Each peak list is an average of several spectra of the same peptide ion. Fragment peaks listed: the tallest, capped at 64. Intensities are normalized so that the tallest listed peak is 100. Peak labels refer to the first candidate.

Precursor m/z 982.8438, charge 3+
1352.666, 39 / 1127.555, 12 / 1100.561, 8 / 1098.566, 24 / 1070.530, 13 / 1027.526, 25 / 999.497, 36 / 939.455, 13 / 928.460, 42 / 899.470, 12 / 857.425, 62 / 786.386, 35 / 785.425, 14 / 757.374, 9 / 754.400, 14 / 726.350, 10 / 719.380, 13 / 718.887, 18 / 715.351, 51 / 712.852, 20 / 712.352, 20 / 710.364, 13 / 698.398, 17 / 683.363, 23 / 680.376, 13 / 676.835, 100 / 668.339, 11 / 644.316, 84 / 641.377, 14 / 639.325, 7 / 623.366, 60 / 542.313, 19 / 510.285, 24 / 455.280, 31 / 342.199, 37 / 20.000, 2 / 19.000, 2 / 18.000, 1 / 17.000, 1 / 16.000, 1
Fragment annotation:
y6	644.316
y7	715.351
y8	786.386
y9	857.425
y10	928.460
y11	999.497
y12	1070.530
y13	1127.555
y16	1352.666
y16(2+)	676.835
y17(2+)	712.352
b3	342.199
b4	455.280
b5	542.313
b6	641.377
b7	698.398
b8	785.425
b10	899.470
b12	1027.526
b13	1098.566
b6-H2O	623.366
y17(2+) M+1	712.852
Assignment: DLILSVGSGGGAAPVAASAPAGGAAAAAAPAAEEK
Match confidence: 0.99
Mods: none | Chemical formula: C126H208N36O45 | Calculated mass: 2945.5094 Da | Bonds covered: 19 of 34

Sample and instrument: Sample origin: Zea mays. The peptide ions were fragmented by CID.